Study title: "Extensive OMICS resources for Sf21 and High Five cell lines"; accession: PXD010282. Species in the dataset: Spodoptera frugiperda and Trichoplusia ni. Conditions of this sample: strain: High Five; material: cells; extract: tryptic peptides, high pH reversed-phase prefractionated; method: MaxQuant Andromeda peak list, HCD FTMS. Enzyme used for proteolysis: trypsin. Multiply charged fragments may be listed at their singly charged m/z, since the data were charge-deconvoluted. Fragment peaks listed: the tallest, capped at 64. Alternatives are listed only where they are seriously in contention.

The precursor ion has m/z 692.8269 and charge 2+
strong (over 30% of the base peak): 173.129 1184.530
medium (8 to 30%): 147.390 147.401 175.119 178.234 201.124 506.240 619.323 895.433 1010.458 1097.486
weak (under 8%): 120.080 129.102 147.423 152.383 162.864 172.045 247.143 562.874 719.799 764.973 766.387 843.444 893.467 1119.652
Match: SISSDEFLAMER, confident, 99%
PTMs: none; Calculated mass: 1383.6340 Da; Explained intensity: 72%; Cleavages seen: 8 of 11; Residues whose order the peaks leave open: S1-I2, A9-E11
Annotated peaks: 120.080 is immonium F, 173.129 is a2+, 175.119 is y1+, 201.124 is b2+, 506.240 is y4+, 619.323 is y5+, 766.387 is y6+, 895.433 is y7+, 1010.458 is y8+, 1097.486 is y9+, 1184.530 is y10+